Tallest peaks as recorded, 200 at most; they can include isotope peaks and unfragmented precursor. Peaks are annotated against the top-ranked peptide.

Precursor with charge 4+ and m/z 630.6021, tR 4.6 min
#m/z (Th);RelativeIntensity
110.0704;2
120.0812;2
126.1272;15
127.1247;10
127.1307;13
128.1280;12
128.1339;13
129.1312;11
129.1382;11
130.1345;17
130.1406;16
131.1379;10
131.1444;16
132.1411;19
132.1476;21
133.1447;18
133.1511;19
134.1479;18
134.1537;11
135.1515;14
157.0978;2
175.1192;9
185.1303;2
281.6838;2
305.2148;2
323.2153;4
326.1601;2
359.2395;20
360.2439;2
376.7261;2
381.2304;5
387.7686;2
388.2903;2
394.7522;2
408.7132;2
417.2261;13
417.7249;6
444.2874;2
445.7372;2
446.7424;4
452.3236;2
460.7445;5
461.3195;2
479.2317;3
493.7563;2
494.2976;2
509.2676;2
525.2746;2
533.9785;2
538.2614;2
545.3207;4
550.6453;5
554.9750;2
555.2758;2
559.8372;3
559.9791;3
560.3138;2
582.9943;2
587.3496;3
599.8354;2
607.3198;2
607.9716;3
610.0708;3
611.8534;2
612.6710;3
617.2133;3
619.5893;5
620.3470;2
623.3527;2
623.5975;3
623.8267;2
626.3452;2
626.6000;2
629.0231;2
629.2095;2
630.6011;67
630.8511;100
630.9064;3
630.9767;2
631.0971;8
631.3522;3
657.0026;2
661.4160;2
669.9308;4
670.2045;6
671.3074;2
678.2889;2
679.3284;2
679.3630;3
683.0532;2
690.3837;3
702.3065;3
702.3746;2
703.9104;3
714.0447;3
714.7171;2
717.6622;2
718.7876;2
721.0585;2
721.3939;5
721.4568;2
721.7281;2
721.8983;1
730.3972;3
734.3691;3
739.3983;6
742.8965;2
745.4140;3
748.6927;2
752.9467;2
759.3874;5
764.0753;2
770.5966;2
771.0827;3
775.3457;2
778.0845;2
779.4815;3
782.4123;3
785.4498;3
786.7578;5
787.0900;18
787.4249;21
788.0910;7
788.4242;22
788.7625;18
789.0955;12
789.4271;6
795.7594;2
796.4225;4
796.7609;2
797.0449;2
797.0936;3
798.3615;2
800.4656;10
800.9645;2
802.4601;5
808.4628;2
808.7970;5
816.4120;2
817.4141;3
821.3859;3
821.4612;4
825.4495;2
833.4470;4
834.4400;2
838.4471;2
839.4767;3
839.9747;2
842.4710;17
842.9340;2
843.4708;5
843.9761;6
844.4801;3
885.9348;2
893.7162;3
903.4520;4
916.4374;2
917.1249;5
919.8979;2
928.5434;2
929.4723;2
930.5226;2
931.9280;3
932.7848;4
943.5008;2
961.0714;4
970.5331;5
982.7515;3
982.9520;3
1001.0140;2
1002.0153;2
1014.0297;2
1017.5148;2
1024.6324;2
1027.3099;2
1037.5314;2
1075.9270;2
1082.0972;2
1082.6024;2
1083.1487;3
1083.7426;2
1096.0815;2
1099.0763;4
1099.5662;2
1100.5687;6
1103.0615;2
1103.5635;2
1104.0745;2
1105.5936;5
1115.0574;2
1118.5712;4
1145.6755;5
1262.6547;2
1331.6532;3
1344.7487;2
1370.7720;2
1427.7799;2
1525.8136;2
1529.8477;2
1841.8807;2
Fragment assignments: tag reporter 126.1272 | tag reporter 127.1247 | tag reporter 127.1307 | tag reporter 128.1280 | tag reporter 128.1339 | tag reporter 129.1312 | tag reporter 129.1382 | tag reporter 130.1345 | tag reporter 130.1406 | tag reporter 131.1379 | tag reporter 131.1444 | tag reporter 132.1411 | tag reporter 132.1476 | tag reporter 133.1447 | tag reporter 133.1511 | tag reporter 134.1479 | tag reporter 134.1537 | tag reporter 135.1515 | y1 175.1192 | whole tag 305.2148 | y3 359.2395 | y3 iso1 360.2439 | b4-NH3(2+) 408.7132 | b4(2+) 417.2261 | b4(2+) iso1 417.7249 | b5(2+) 460.7445 | b1 461.3195 | b6(2+) 509.2676 | y12(3+) 533.9785 | internal-PSALDA 555.2758 | b9(3+) 559.9791 | b9(3+) iso1 560.3138 | y5 587.3496 | prec-NH3(4+) 626.3452 | prec-NH3(4+) iso1 626.6000 | prec(4+) 630.6011 | prec(4+) iso1 630.8511 | prec(4+) iso2 631.0971 | prec(4+) iso3 631.3522 | b14(3+) 721.0585 | b14(3+) iso1 721.3939 | b14(3+) iso2 721.7281 | y7 745.4140 | y12(2+) 800.4656 | y12(2+) iso1 800.9645 | b4-NH3 816.4120 | y8-NH3 825.4495 | b4 833.4470 | b9(2+) 839.4767 | b9(2+) iso1 839.9747 | y8 842.4710 | y8 iso1 843.4708 | y13(2+) 843.9761 | y13(2+) iso1 844.4801 | b5-NH3 903.4520 | b6 1017.5148
Peptide candidates:
1. (tmtpro)-REQDSPPMK(tmtpro)PSALDAIR (0.99)
Modified residues: a TMTpro tag on the N-terminus and a TMTpro tag on K9
Calculated mass: 2518.3823 Da
Error: -1.2 ppm
Backbone bonds with an ion: 9 of 16
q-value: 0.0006
Species: Homo sapiens

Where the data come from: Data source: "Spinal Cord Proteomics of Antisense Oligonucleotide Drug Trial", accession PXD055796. Sample: Homo sapiens. The sample was digested using trypsin. The peptide ions were fragmented by HCD; the mass spectrometer was Orbitrap Astral.